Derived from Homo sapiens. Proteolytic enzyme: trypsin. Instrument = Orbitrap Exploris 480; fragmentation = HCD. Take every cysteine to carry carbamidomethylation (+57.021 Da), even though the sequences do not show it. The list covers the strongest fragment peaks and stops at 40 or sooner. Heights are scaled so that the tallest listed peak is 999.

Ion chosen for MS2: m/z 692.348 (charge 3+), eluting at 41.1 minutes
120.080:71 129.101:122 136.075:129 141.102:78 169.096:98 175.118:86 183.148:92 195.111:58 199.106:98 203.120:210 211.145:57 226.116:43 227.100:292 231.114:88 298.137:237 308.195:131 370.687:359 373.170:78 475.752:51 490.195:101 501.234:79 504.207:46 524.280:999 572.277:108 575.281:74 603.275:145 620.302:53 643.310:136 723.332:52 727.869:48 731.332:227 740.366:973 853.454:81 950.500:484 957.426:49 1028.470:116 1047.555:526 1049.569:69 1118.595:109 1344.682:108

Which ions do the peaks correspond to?
175.118: y1 +R, 572.277: y4 +AYY, 643.310: y5 +A, 740.366: y6 +P, 370.687: y6++, 853.454: y7 +L, 950.500: y8 +P, 475.752: y8++, 1047.555: y9 +P, 524.280: y9++, 1118.595: y10 +A, 1344.682: y12 +PE, 231.114: b2 +MV, 490.195: b5 +DSG, 603.275: b6 +I, 731.332: b7 +Q, 957.426: b9 +PE, 1028.470: b10 +A, 723.332: y6-NH3, 727.869: y13-H2O++, 203.120: a2, 575.281: a6, 141.102: AP-CO internal, 169.096: AP internal, 195.111: PP internal, 199.106: PE-CO internal, 226.116: QP internal, 227.100: PE internal, 298.137: PEA internal, 308.195: PPL internal, 373.170: DSGI internal, 136.075: Y immonium

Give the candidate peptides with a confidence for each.
#1 MVDSGIQPEAPPLPAAYYR (99%)

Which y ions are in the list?
y1, y4, y5, y6, y7, y8, y9, y10 and y12.